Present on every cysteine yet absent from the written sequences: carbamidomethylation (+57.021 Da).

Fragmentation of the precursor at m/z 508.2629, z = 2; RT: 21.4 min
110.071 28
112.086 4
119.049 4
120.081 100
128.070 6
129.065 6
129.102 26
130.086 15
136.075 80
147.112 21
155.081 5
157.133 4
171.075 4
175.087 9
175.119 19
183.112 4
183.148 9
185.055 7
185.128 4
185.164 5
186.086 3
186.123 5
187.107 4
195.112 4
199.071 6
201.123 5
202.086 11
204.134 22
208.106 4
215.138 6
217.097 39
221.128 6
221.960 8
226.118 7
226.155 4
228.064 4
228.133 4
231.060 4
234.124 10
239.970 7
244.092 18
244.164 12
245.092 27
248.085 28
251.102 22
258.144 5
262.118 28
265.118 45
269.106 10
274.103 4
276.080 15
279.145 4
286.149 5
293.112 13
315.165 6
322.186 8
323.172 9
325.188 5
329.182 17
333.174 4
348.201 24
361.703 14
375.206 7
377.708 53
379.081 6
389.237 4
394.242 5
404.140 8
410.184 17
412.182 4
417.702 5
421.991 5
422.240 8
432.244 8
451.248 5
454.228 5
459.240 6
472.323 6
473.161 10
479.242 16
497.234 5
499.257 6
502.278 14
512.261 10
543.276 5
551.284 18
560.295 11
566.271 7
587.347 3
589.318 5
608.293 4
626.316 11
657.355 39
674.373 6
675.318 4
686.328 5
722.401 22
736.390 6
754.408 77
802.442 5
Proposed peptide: FNPPQVEGK, 99%
Mods: none
Elemental formula: C46H70N12O14
Calculated mass: 1014.5134 Da
Intensity explained: 41%
Backbone bonds with an ion: 6 of 8
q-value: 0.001
Precursor neutral mass: 1014.511 Da
Residues whose order the peaks leave open: F1-N2, P4-Q5
Identified fragments: 147.112 = y(1)+, 204.134 = y(2)+, 333.174 = y(3)+, 432.244 = y(4)+, 657.355 = y(6)+, 329.182 = y(6)++, 754.408 = y(7)+, 377.708 = y(7)++, 262.118 = b(2)+, 129.102 = y(1)-H2O+, 130.086 = y(1)-NH3+, 186.123 = y(2)-H2O+, 187.107 = y(2)-NH3+, 315.165 = y(3)-H2O+, 543.276 = y(5)-NH3+, 736.390 = y(7)-H2O+, 245.092 = b(2)-NH3+, 566.271 = b(5)-H2O+, 234.124 = a(2)+, 499.257 = p-H2O++, 323.172 = internal PPQ, 325.188 = internal PQV, 422.240 = internal PPQV, 454.228 = internal PQVE, 551.284 = internal PPQVE, 120.081 = immonium F

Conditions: The proteins were cleaved with trypsin. Fragmentation was carried out by HCD, with Q Exactive as the instrument.